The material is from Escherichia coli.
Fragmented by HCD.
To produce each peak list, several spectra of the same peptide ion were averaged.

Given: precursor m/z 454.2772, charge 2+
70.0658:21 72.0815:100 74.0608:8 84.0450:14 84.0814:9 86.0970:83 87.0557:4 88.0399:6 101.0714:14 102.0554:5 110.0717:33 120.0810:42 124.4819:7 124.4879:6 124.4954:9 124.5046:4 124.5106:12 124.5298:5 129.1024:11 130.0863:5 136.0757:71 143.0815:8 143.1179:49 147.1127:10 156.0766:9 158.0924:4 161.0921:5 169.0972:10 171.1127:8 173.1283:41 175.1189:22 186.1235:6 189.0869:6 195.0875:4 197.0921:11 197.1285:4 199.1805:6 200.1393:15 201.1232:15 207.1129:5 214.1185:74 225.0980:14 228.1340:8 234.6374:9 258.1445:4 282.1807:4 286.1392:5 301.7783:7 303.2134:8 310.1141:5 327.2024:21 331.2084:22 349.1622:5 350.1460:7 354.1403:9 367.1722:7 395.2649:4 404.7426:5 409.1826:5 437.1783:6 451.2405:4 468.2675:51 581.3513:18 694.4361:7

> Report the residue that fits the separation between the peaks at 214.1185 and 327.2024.
The peaks are 113.0839 apart, matching leucine or isoleucine (L/I) with residue mass 113.0841.

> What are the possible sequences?
VNLIHGVR, 99%

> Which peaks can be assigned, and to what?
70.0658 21 ?
72.0815 100 Imm-V
74.0608 8 ?
84.0450 14 ?
84.0814 9 ?
86.0970 83 Imm-L/I
87.0557 4 Imm-N
88.0399 6 ?
101.0714 14 ?
102.0554 5 ?
110.0717 33 Imm-H
120.0810 42 ?
124.4819 7 ?
124.4879 6 ?
124.4954 9 ?
124.5046 4 ?
124.5106 12 ?
124.5298 5 ?
129.1024 11 ?
130.0863 5 ?
136.0757 71 ?
143.0815 8 ?
143.1179 49 ?
147.1127 10 ?
156.0766 9 ?
158.0924 4 y1-NH3+
161.0921 5 ?
169.0972 10 ?
171.1127 8 ?
173.1283 41 ?
175.1189 22 y1+
186.1235 6 a2+
189.0869 6 ?
195.0875 4 internal-HG
197.0921 11 b2-NH3+
197.1285 4 ?
199.1805 6 ?
200.1393 15 internal-NL-CO
201.1232 15 ?
207.1129 5 ?
214.1185 74 b2+
225.0980 14 ?
228.1340 8 internal-NL
234.6374 9 y4++
258.1445 4 ?
282.1807 4 ?
286.1392 5 ?
301.7783 7 ?
303.2134 8 ?
310.1141 5 ?
327.2024 21 b3+
331.2084 22 y3+
349.1622 5 ?
350.1460 7 ?
354.1403 9 ?
367.1722 7 ?
395.2649 4 ?
404.7426 5 y7++
409.1826 5 ?
437.1783 6 ?
451.2405 4 y4-NH3+
468.2675 51 y4+
581.3513 18 y5+
694.4361 7 y6+

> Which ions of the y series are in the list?
y1, y3, y4, y5, y6 and y7.

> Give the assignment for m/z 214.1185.
The ion b2+ accounts for m/z 214.1185: the first 2 residues (VN), charge 1+.

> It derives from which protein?
GTP pyrophosphokinase (relA, P0AG20), residues 104 to 111.

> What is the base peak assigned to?
The peak at m/z 72.0815 is assigned to Imm-V, which represents the immonium ion of valine.